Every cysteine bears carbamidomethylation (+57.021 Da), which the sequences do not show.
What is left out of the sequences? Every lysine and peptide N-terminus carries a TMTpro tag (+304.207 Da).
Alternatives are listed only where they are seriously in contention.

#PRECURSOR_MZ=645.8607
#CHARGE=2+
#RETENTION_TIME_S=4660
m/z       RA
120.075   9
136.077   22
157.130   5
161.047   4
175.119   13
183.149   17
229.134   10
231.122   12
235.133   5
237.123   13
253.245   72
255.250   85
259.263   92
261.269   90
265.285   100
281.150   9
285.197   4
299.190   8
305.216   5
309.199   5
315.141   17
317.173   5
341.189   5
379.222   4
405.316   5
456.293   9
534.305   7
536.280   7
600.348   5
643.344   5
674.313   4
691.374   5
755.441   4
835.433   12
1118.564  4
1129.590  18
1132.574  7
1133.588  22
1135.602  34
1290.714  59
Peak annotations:
175.119  y1
305.216  whole tag
456.293  y4
536.280  b2
755.441  y7
835.433  b5
1290.714  prec
First choice: ACLGEPLAR, probability 90%
Precursor error: -1.4 ppm | Explained intensity: 13% | Bonds covered: 3 of 8 | Observed mass: 1289.707 Da

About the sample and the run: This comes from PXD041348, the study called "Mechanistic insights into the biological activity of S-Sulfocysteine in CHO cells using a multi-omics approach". Material from Cricetulus griseus was analysed. The study examines how S-sulfocysteine, a cysteine derivative used in feeds, is taken up and metabolized by antibody-producing CHO-K1 GS cells during a fed-batch process. Cells fed cysteine or S-sulfocysteine were sampled over culture days for metabolomics and TMT-based proteomics. These runs are high-pH fractions of one TMT-multiplexed day-10 proteome sample. Sample conditions: run type: fraction series; strain: CHO-K1 GS; material: cells; extract: tryptic peptides, high pH reversed-phase fraction; fraction: fraction 2. Digestion was done with trypsin. The instrument was timsTOF Pro.